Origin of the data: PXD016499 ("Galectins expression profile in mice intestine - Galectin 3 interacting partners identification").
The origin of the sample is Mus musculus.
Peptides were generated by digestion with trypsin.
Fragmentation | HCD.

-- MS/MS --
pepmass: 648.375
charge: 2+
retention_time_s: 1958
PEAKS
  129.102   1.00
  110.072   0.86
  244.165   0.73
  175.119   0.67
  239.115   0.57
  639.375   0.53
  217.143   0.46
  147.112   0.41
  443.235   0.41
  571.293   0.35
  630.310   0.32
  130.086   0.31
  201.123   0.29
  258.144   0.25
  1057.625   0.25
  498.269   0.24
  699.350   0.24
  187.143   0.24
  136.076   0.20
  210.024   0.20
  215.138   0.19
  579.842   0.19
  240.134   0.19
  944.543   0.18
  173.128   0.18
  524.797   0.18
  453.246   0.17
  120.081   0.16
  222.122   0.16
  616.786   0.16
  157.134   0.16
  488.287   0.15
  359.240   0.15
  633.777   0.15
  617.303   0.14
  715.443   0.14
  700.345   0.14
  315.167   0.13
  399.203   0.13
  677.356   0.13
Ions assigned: [(175.119, "y1 +R"), (359.240, "y3 +AI"), (715.443, "y6 +IKD"), (944.543, "y8 +TQ"), (1057.625, "y9 +L"), (579.842, "y10^2+ +T"), (239.115, "b2 +HT"), (453.246, "b4 +LT"), (677.356, "b6-NH3"), (639.375, "prec-H2O^2+"), (315.167, "internal KDA"), (110.072, "imm H")]
Peptide: HTLTQIKDAIR
Confidence: secure, 99%
Formula: C56H98N18O17
Bonds covered: 7 of 10
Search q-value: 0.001
Protein: T-complex protein 1 subunit zeta (Cct6a, P80317)
Species: Mus musculus
Order taken from the database: I6-D8, A9-I10